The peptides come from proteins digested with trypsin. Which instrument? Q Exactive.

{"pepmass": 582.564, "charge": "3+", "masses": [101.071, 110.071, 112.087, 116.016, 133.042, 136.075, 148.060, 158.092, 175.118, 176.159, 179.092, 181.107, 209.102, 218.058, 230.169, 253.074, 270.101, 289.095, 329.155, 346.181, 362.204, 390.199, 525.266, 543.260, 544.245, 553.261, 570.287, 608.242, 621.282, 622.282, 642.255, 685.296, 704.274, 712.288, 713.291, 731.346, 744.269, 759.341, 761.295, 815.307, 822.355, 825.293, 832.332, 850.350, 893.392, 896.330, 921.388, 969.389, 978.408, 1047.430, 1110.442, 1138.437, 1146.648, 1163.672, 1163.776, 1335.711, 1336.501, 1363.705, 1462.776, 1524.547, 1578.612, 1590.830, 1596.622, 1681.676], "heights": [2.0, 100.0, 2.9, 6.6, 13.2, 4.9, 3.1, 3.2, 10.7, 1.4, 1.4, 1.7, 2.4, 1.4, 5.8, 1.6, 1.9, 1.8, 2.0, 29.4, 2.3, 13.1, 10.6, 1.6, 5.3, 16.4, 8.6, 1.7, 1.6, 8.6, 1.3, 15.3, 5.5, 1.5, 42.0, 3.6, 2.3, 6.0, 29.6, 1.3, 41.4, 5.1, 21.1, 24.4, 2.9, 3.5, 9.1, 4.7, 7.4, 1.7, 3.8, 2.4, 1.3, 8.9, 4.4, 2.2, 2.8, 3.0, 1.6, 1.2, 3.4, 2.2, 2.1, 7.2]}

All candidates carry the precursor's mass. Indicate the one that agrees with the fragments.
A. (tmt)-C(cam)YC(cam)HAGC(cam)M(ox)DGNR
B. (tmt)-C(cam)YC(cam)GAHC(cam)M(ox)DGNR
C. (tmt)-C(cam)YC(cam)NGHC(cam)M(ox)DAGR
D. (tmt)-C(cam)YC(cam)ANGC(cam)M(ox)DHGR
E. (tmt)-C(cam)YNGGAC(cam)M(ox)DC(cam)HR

A, i.e. (tmt)-C(cam)YC(cam)HAGC(cam)M(ox)DGNR.

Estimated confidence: almost certain, 99%
Ions assigned: 110.07 is imm. H, 112.09 is imm. R-NH3, 133.04 is imm. C(cam), 136.08 is imm. Y, 158.09 is y1-NH3, 175.12 is y1, 181.11 is internal HA-CO, 209.10 is internal HA, 218.06 is internal GC(cam), 230.17 is intact tag, 289.10 is internal AGC(cam), 329.16 is y3-NH3, 346.18 is y3, 362.20 is a1, 390.20 is b1, 525.27 is a2, 544.25 is y5-CH4SO, 553.26 is b2, 608.24 is y5, 685.30 is a3, 704.27 is y6-CH4SO, 713.29 is b3, 761.30 is y7-CH4SO, 822.36 is a4, 825.29 is y7, 832.33 is b4-H2O, 850.35 is b4, 893.39 is a5, 896.33 is y8, 921.39 is b5, 969.39 is y9-CH4SO, 978.41 is b6, 1110.44 is a7, 1138.44 is b7, 1336.50 is b9-CH4SO